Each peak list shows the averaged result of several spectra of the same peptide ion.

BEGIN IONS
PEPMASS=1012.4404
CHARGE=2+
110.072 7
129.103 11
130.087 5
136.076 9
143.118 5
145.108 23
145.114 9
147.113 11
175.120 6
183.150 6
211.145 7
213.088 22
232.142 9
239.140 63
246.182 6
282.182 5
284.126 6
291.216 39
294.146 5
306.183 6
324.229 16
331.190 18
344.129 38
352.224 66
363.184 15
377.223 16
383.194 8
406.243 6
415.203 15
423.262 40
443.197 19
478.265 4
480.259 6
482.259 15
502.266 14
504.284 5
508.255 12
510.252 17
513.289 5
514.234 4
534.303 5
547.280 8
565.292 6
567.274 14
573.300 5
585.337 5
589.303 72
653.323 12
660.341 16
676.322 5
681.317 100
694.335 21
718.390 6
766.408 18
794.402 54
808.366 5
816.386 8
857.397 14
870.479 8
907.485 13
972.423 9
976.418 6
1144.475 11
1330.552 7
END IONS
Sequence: [+144.1021]-WFSEWGDDYC[+57.0215]QDK[+144.1021] (prob. 99%)
Annotation:
immonium Y	136.076
tag ion	145.108
y1	291.216
b1	331.190
y2	406.243
y3	534.303
b3-H2O	547.280
b3	565.292
b4-H2O	676.322
b4	694.335
y5	857.397
y6	972.423
y8	1144.475
b9	1330.552

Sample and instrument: Organism of origin: Plasmodium falciparum. Fragmentation method: HCD.